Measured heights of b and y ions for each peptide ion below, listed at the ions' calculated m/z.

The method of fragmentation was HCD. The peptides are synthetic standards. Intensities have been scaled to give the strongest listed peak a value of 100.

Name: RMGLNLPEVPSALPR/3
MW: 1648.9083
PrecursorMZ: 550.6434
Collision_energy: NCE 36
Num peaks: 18
175.119 4 y1
272.172 6 y2
286.652 1 b5 2+
320.692 22 y6 2+
343.194 2 b6 2+
345.170 2 b3
385.256 3 y3
456.293 10 y4
458.254 4 b4
543.325 29 y5
572.297 36 b5
640.378 100 y6
685.381 34 b6
739.446 9 y7
868.489 6 y8
911.477 58 b8
965.541 13 y9
1010.545 6 b9

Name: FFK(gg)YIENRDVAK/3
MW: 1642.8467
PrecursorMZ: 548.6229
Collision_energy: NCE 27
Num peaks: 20
147.113 12 y1
218.150 7 y2
295.144 9 b2
317.218 8 y3
351.698 10 y6 2+
416.220 3 y7 2+
472.762 8 y8 2+
537.282 19 b3
554.293 42 y9 2+
664.325 9 b9 2+
675.362 100 y10 2+
700.345 5 b4
702.389 3 y6
713.859 4 b10 2+
748.896 48 y11 2+
749.378 34 b11 2+
813.429 2 b5
831.432 5 y7
944.516 4 y8
1107.579 3 y9

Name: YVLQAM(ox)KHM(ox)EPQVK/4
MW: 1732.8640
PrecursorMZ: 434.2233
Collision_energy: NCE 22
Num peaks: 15
147.113 2 y1
236.150 5 y4 2+
263.139 11 b2
374.189 2 y6 2+
421.867 1 b10 3+
453.557 6 y11 3+
454.218 1 b11 3+
471.293 5 y4
491.251 100 y12 3+
524.274 46 y13 3+
580.284 3 y9 2+
615.802 16 y10 2+
679.831 8 y11 2+
680.823 3 b11 2+
736.373 1 y12 2+

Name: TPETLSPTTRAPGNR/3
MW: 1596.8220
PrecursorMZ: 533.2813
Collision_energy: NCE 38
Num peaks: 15
175.119 9 y1
199.108 31 b2
328.150 10 b3
386.215 2 y7 2+
429.198 2 b4
436.738 2 y8 2+
443.236 9 y4
485.265 24 y9 2+
514.273 8 y5
528.781 40 y10 2+
585.323 37 y11 2+
626.830 7 b12 2+
635.847 100 y12 2+
700.368 80 y13 2+
748.894 12 y14 2+

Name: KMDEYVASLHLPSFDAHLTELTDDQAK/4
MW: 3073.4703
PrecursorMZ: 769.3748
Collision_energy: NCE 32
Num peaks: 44
147.113 20 y1
218.150 15 y2
260.143 3 b2
346.208 14 y3
375.170 6 b3
461.235 23 y4
462.236 8 b12 3+
504.212 3 b4
576.262 10 y5
587.782 87 b10 2+
596.620 3 y16 3+
635.817 16 y11 2+
644.324 26 b11 2+
647.977 13 b17 3+
667.276 6 b5
671.336 18 y12 2+
677.310 25 y6
762.368 4 b20 3+
766.344 10 b6
770.385 32 y21 3+
790.394 23 y7
802.384 5 y14 2+
803.408 4 y22 3+
809.900 4 b14 2+
837.381 10 b7
845.900 10 y15 2+
867.414 20 b15 2+
894.426 100 y16 2+
902.932 29 b16 2+
919.437 24 y8
924.413 16 b8
939.119 5 y25 3+
950.968 22 y17 2+
971.462 7 b17 2+
1019.497 23 y18 2+
1020.484 75 y9
1037.497 49 b9
1133.568 29 y10
1155.074 4 y21 2+
1174.556 9 b10
1270.627 9 y11
1287.640 8 b11
1341.664 4 y12
1787.845 4 y16

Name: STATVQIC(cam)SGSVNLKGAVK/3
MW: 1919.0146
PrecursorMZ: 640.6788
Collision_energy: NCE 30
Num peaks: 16
147.113 76 y1
189.087 45 b2
361.172 16 b4
374.240 11 y4
502.335 13 y5
610.327 100 y12 2+
666.869 79 y13 2+
729.462 18 y7
730.898 95 y14 2+
780.432 53 y15 2+
830.956 55 y16 2+
866.475 45 y17 2+
972.584 18 y10
1059.616 55 y11
1219.646 87 y12
1332.730 21 y13

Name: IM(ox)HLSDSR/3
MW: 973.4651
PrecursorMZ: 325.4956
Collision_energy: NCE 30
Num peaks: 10
175.119 20 y1
199.596 1 b3 2+
262.151 100 y2
357.680 15 y6 2+
377.178 11 y3
398.186 11 b3
431.198 6 y7 2+
464.210 32 y4
577.294 42 y5
714.353 5 y6

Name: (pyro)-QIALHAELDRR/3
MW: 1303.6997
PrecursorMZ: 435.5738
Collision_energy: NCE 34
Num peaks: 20
166.114 31 y2 2+
175.119 27 y1
223.627 1 y3 2+
225.123 4 b2
280.169 12 y4 2+
296.160 6 b3
331.220 24 y2
344.690 6 y5 2+
380.209 62 y6 2+
446.247 1 y3
448.738 100 y7 2+
505.281 37 y8 2+
540.799 51 y9 2+
546.303 5 b5
559.331 3 y4
617.341 2 b6
688.374 3 y5
746.383 1 b7
759.411 6 y6
974.494 1 b9

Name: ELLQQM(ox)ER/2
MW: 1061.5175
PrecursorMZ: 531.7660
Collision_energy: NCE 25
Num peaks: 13
175.119 9 y1
243.134 58 b2
304.162 16 y2
354.161 37 y5 2+
356.218 11 b3
410.703 90 y6 2+
451.197 37 y3
467.245 9 y7 2+
484.277 3 b4
579.255 100 y4
612.335 1 b5
707.314 94 y5
820.398 58 y6

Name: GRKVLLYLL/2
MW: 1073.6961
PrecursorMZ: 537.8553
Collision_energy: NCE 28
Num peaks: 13
132.102 10 y1
214.130 2 b2
245.186 53 y2
334.234 11 b6 2+
342.225 2 b3
408.249 6 y3
415.766 75 b7 2+
441.293 9 b4
472.308 100 b8 2+
554.377 26 b5
667.461 73 b6
830.525 96 b7
943.609 18 b8

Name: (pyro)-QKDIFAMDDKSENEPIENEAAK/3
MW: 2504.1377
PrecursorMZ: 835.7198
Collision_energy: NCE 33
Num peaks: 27
147.113 17 y1
218.150 17 y2
240.134 44 b2
289.187 20 y3
355.161 100 b3
418.230 11 y4
436.230 10 y8 2+
468.245 29 b4
532.273 20 y5
615.314 11 b5
661.315 25 y6
686.351 7 b6
729.857 6 y13 2+
774.399 8 y7
787.371 8 y14 2+
817.391 2 b7
817.854 2 b14 2+
844.884 3 y15 2+
871.452 73 y8
910.404 10 y16 2+
945.923 9 y17 2+
1000.495 10 y9
1019.457 13 y18 2+
1047.445 3 b9
1114.537 12 y10
1243.580 5 y11
1330.612 16 y12